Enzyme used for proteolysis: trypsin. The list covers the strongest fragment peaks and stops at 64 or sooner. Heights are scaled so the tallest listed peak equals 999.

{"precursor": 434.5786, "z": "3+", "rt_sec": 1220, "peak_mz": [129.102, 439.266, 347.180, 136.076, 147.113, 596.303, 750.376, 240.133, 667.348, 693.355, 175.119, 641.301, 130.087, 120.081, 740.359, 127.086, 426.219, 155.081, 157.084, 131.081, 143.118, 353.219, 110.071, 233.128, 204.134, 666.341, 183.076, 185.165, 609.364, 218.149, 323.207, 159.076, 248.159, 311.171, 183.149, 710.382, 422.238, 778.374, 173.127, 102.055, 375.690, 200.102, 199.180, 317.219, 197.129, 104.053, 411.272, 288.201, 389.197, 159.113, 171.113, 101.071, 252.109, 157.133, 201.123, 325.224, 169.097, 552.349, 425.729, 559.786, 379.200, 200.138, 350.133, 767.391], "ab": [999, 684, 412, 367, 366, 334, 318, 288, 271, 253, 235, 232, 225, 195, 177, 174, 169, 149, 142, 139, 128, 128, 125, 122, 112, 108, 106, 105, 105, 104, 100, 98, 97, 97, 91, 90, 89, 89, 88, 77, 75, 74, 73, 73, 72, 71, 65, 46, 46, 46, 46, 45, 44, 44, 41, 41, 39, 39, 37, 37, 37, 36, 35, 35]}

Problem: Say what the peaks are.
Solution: {"101.07": "imm. Q", "129.10": "y1-H2O+", "130.09": "y1-NH3+", "136.08": "imm. Y", "147.11": "y1+", "200.14": "b2+", "201.12": "y2-NH3+", "218.15": "y2+", "240.13": "int(APA)", "311.17": "int(APAA)", "347.18": "y6++", "353.22": "int(PAAI)", "375.69": "y7++", "411.27": "a5+", "422.24": "b5-NH3+", "439.27": "b5+", "552.35": "b6+", "596.30": "y5+", "609.36": "b7+", "693.36": "y6+", "750.38": "y7+"}

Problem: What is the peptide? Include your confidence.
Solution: KAPAAIGPYSQAK, near certain, 99%

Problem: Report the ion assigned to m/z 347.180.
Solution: m/z 347.180 is labelled y6++, which refers to the last 6 residues (PYSQAK), charge 2+.

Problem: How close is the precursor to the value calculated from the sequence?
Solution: Calc. m/z 434.5786, error 0.0 ppm.

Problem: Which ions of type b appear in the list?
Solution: b2, b5, b6 and b7.

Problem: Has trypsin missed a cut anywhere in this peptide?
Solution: 1, on the C-terminal side of K1.